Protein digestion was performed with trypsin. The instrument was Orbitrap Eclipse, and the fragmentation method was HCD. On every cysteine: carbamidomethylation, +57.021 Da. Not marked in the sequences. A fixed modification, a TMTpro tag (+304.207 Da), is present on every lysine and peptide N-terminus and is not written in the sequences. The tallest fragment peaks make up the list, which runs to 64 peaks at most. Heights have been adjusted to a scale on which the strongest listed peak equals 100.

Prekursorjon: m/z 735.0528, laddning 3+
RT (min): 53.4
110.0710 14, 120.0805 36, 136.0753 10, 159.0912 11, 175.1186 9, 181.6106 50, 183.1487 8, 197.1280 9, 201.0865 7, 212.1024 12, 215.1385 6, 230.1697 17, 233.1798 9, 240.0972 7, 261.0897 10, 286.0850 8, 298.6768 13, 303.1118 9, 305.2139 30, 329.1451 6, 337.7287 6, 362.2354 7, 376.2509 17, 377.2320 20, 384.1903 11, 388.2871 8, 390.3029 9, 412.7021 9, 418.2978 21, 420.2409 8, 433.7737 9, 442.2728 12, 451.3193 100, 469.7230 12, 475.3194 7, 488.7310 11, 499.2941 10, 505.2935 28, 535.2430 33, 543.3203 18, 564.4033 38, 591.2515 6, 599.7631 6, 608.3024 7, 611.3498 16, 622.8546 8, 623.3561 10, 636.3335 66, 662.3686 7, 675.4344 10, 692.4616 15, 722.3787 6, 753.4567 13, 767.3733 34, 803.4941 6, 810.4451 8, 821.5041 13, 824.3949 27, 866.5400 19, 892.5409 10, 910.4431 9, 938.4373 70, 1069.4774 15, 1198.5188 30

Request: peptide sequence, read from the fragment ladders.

The precursor has m/z 735.0528 and charge 3+, which gives a neutral mass of 2202.137 Da.

y fragments, read from the C-terminus, starting with one water and one proton (19.018):
y1 451.3193: +432.3015 = K(+304.21)
y2 564.4033: +113.0840 = L/I
y3 692.4616: +128.0583 = Q
y4 821.5041: +129.0425 = E
y5 892.5409: +71.0368 = A
From the last y ion to the whole peptide (MH+): 1310.60 = a gap, not read here

From a start of one proton (1.007), the b ions read from the N-terminal end:
b1 376.2509: +375.2436 = A with the terminal +304.21
b2 505.2935: +129.0426 = E
b3 636.3335: +131.0400 = M
b4 767.3733: +131.0398 = M
b5 824.3949: +57.0216 = G
b6 938.4373: +114.0424 = N
b7 1069.4774: +131.0401 = M
b8 1198.5188: +129.0414 = E

The complement of y 892.5409 lies 113.09 from b 1198.5188: L/I

matched_peptide = AEMMGNMELAEQLK; calculated_mass = 2202.134 Da. The masses do not tell L from I, so that choice is not read from the ladders.

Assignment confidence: 0.99
Fragment ions: 201.0865 = internal AE; 261.0897 = internal EM; 303.1118 = internal MGN; 305.2139 = intact tag; 329.1451 = internal AEQ; 376.2509 = b1+; 451.3193 = y1+; 505.2935 = b2+; 564.4033 = y2+; 636.3335 = b3+; 675.4344 = y3-NH3+; 692.4616 = y3+; 767.3733 = b4+; 803.4941 = y4-H2O+; 821.5041 = y4+; 824.3949 = b5+; 892.5409 = y5+; 910.4431 = a6+; 938.4373 = b6+; 1069.4774 = b7+; 1198.5188 = b8+